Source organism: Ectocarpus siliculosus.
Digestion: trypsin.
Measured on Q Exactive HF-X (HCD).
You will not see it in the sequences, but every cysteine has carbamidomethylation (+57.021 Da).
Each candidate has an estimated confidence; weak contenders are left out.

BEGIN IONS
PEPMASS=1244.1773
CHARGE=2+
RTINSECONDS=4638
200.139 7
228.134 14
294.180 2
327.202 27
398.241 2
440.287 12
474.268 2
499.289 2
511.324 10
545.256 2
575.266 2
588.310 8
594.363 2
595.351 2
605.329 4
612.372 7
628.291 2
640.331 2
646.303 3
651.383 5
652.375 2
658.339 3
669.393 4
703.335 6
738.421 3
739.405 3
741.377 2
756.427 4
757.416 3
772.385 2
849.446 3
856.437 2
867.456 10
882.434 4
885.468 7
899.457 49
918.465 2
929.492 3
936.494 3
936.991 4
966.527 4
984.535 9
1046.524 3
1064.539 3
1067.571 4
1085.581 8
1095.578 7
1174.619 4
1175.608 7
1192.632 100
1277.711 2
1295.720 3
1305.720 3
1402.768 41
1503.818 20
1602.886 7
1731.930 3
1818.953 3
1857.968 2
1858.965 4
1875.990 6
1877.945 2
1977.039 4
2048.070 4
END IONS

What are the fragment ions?
474.27 -> y4, 588.31 -> y5, 703.34 -> y6, 899.46 -> y8, 1095.58 -> y10, 1192.63 -> y11, 1305.72 -> y12, 1402.77 -> y13, 1503.82 -> y14, 1602.89 -> y15, 1731.93 -> y16, 1818.95 -> y17, 1875.99 -> y18, 1977.04 -> y19, 2048.07 -> y20, 228.13 -> b2, 327.20 -> b3, 440.29 -> b4, 511.32 -> b5, 612.37 -> b6, 669.39 -> b7, 756.43 -> b8, 885.47 -> b9, 984.54 -> b10, 1085.58 -> b11, 1295.72 -> b13, 882.43 -> y8-NH3, 1174.62 -> y11-H2O, 1175.61 -> y11-NH3, 1857.97 -> y18-H2O, 1858.97 -> y18-NH3, 929.49 -> y18-H2O²⁺, 594.36 -> b6-H2O, 595.35 -> b6-NH3, 651.38 -> b7-H2O, 738.42 -> b8-H2O, 739.41 -> b8-NH3, 867.46 -> b9-H2O, 966.53 -> b10-H2O, 1067.57 -> b11-H2O, 1277.71 -> b13-H2O, 200.14 -> a2, 294.18 -> int. PPV, 605.33 -> int. PPVPVD

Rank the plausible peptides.
NIVIATGSEVTPLPPVPVDNAQQK
Confidence in the match: secure, 99%

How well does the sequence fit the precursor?
The deviation from the calculated m/z of 1244.1763 is +0.8 ppm.

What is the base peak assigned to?
You are looking at y11 at m/z 1192.632, which corresponds to the last 11 residues (PPVPVDNAQQK), charge 1+.